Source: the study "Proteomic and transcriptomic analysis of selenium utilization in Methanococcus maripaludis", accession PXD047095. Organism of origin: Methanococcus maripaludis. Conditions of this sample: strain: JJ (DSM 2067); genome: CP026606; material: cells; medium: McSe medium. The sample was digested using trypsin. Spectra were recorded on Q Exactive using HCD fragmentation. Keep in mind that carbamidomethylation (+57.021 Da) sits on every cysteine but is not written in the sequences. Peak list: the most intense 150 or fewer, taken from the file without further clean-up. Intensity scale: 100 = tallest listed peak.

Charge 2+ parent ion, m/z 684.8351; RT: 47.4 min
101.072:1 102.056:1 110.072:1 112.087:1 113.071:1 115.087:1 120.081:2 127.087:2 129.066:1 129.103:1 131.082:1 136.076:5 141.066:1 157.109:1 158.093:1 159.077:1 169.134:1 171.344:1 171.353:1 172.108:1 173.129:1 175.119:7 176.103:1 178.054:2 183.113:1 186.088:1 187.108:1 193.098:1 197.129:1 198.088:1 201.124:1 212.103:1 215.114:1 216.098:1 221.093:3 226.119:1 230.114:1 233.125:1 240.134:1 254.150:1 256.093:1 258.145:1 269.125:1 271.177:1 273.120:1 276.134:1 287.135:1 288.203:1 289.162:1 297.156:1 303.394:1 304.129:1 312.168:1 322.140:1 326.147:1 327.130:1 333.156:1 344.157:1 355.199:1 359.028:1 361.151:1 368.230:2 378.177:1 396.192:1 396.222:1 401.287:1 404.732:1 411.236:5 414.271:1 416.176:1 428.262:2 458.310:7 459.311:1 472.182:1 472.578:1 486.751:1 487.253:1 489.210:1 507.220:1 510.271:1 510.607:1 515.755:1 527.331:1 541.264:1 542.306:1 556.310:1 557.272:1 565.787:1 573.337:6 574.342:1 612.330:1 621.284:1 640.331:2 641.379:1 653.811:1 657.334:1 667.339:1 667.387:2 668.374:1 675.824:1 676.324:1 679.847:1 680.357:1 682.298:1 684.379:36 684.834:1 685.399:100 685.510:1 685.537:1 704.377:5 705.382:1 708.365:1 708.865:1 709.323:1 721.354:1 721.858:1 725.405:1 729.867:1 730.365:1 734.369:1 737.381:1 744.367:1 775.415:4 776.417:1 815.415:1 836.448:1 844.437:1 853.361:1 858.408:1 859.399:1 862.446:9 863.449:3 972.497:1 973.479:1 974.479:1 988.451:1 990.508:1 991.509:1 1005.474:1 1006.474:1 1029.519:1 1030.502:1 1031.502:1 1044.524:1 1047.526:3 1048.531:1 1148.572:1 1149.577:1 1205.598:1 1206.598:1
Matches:
1. YGTGQSAMDGIIR (confidence 99%)
Mods: none; Formula: C57H93N17O20S; Matched intensity: 29%; Bonds covered: 12 of 12; From protein: S-inosyl-L-homocysteine hydrolase (ahcY, Q6LYR8)
Assigned peaks:
101.07	imm(Q)
112.09	imm(R-NH3)
131.08	int. GT-CO
136.08	imm(Y)
141.07	int. GT-H2O
157.11	y1-H2O
158.09	y1-NH3
159.08	int. GT
175.12	y1
186.09	int. GQ
193.10	a2
198.09	int. QS-H2O
216.10	int. QS
221.09	b2
269.13	int. TGQ-H2O
271.18	y2-NH3
273.12	int. GQS
287.14	int. TGQ
288.20	y2
304.13	b3-H2O
322.14	b3
344.16	int. GTGQ
361.15	b4-H2O
401.29	y3
458.31	y4
459.31	y4 13C
486.75	y9-H2O 2+
487.25	y9-H2O 2+ 13C
489.21	b5-H2O
507.22	b5
515.76	y10-NH3 2+
556.31	y5-NH3
565.79	y11-H2O 2+
573.34	y5
574.34	y5 13C
675.82	prec-H2O 2+
676.32	prec-H2O 2+ 13C
684.83	prec 2+
704.38	y6
705.38	y6 13C
775.42	y7
776.42	y7 13C
844.44	y8-H2O
862.45	y8
863.45	y8 13C
972.50	y9-H2O
973.48	y9-NH3
974.48	y9-NH3 13C
990.51	y9
991.51	y9 13C
1029.52	y10-H2O
1030.50	y10-NH3
1031.50	y10-NH3 13C
1047.53	y10
1048.53	y10 13C
1148.57	y11
1149.58	y11 13C
1205.60	y12
1206.60	y12 13C